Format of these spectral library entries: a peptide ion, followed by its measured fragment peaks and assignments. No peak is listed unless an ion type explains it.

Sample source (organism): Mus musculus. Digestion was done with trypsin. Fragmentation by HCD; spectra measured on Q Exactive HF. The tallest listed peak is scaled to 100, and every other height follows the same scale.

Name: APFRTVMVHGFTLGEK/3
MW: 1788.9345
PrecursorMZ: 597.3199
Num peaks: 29
102.055 22 imm(E)
104.053 12 imm(M)
110.072 100 imm(H)
120.081 50 imm(F)
129.102 68 y1-H2O
130.086 51 y1-NH3
147.113 81 y1
183.112 12 internal-TV-H2O
201.123 29 internal-TV
258.145 10 y2-H2O
333.177 13 y3
444.733 38 y8^2
520.281 14 b9^2
548.791 21 b10^2
573.643 12 y15^3
622.326 11 b11^2
663.844 17 b12-H2O^2
672.384 14 b6
672.851 13 b12^2
729.391 9 b13^2
733.389 8 y7-H2O
751.402 63 y7
757.904 10 b14^2
758.405 15 b14^2 isotope
803.425 39 b7
822.430 12 b15^2
874.501 25 a8
888.458 24 y8
902.494 57 b8
P(correct): 99%

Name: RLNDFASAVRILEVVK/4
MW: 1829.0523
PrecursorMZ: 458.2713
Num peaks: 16
102.056 8 imm(E)
120.081 100 imm(F)
129.103 16 y1-H2O
130.087 16 y1-NH3
147.113 30 y1
246.182 7 y2
270.193 3 b2
384.237 8 b3
478.320 8 y8^2
482.237 4 b4-NH3
499.263 90 b4
513.840 6 y9^2
557.353 34 y10^2
583.869 5 y11-H2O^2
592.873 34 y11^2
646.333 21 b5
P(correct): 99%

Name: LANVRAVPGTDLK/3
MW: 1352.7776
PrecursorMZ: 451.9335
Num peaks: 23
129.102 92 y1-H2O
130.086 63 y1-NH3
147.113 100 y1
155.082 10 internal-PG
157.134 57 a2
185.128 30 b2
242.187 8 y2-H2O
260.197 68 y2
313.191 8 b6^2
315.676 16 y6^2
371.156 46 internal-PGTD
381.214 8 b4-NH3
441.255 12 internal-ANVR
533.297 17 y5
554.341 11 b5
585.335 37 y11^2
597.385 8 a6
620.855 74 y12^2
625.383 27 b6
630.346 67 y6
696.455 23 a7
724.452 22 b7
1094.594 8 b11
P(correct): 99%